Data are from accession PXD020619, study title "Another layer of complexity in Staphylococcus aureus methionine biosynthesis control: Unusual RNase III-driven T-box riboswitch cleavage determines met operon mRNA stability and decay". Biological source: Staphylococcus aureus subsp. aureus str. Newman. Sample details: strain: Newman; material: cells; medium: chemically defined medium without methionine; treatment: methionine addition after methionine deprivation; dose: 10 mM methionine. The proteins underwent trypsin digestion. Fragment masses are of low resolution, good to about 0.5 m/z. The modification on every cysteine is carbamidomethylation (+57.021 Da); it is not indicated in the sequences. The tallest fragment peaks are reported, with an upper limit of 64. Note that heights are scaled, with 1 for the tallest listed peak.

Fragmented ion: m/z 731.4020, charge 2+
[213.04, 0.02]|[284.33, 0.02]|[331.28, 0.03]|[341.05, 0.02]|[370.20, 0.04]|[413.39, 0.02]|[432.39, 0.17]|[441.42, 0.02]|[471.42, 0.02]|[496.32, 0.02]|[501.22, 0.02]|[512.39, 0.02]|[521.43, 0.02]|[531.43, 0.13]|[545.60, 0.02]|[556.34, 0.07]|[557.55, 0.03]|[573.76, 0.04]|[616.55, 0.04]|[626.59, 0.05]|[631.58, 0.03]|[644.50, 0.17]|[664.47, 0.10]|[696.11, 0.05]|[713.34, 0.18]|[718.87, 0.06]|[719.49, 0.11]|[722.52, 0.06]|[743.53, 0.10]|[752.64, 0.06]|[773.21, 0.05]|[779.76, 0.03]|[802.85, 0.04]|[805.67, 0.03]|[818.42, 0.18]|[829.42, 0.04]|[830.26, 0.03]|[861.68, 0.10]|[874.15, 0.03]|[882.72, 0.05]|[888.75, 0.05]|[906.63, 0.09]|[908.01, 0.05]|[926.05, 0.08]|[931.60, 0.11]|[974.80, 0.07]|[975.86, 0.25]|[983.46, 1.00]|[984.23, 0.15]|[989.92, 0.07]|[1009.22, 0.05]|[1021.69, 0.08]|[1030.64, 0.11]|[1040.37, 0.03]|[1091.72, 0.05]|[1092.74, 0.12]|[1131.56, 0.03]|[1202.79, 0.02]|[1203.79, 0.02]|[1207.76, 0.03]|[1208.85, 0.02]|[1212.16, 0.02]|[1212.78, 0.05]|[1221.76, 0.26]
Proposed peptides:
1. (+26.02)-TIEADYVLVTVGR, fairly high, 90%
Error: +1.3 ppm
Matched intensity: 40%
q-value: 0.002
Order not fixed by the main ion series: T1-I2, V11-R13
Marked peaks:
| m/z | ion |
|---|---|
| 331.28 | y3 |
| 370.20 | b3 |
| 432.39 | y4 |
| 441.42 | b4 |
| 531.43 | y5 |
| 556.34 | b5 |
| 626.59 | y6-H2O |
| 644.50 | y6 |
| 719.49 | b6 |
| 722.52 | parent-H2O 2+ |
| 743.53 | y7 |
| 818.42 | b7 |
| 888.75 | y8-H2O |
| 906.63 | y8 |
| 931.60 | b8 |
| 1021.69 | y9 |
| 1030.64 | b9 |
| 1092.74 | y10 |
| 1131.56 | b10 |
| 1203.79 | y11-H2O |
| 1212.78 | b11-H2O |
| 1221.76 | y11 |